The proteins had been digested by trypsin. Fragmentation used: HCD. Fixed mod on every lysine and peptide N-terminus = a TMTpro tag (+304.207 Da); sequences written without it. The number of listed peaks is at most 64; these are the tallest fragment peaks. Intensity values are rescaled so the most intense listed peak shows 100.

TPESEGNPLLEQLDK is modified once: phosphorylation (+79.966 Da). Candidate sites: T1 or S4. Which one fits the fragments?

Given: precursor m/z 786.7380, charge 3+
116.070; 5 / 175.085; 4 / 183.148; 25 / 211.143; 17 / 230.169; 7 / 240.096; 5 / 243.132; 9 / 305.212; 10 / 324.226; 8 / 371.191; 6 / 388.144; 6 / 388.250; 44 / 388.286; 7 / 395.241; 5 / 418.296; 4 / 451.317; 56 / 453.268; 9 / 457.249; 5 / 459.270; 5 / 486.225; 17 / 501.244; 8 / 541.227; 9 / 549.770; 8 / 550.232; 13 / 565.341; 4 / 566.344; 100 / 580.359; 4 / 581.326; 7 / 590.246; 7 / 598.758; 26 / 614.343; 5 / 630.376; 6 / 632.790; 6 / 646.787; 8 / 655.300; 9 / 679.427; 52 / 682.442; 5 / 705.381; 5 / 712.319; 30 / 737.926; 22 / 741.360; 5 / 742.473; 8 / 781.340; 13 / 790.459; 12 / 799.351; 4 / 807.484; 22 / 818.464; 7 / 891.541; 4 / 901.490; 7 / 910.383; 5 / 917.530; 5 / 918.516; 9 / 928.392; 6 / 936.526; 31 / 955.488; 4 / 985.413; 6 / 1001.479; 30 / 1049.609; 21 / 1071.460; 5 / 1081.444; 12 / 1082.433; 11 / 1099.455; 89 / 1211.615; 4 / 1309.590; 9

The modification must be on T1, not on S4, to fit b1 at 486.225 and b3 at 712.319. site: T1 | peptide: T[Phospho]PESEGNPLLEQLDK.

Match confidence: very strong
Peak identities:
m/z 183.148: internal-PL-CO
m/z 211.143: internal-PL
m/z 243.132: internal-LE
m/z 305.212: intact tag
m/z 324.226: internal-PLL
m/z 371.191: internal-LEQ
m/z 388.144: internal-SEGN
m/z 395.241: y4-H2O^2
m/z 451.317: y1
m/z 453.268: internal-PLLE
m/z 486.225: b1
m/z 566.344: y2
m/z 581.326: internal-PLLEQ
m/z 614.343: b3-H3PO4
m/z 630.376: y8^2
m/z 679.427: y3
m/z 712.319: b3
m/z 781.340: b4-H2O
m/z 790.459: y4-NH3
m/z 799.351: b4
m/z 807.484: y4
m/z 910.383: b5-H2O
m/z 918.516: y5-H2O
m/z 928.392: b5
m/z 936.526: y5
m/z 985.413: b6
m/z 1001.479: b7-H3PO4
m/z 1049.609: y6
m/z 1071.460: a7
m/z 1081.444: b7-H2O
m/z 1082.433: b7-NH3
m/z 1099.455: b7
m/z 1211.615: b9-H3PO4
m/z 1309.590: b9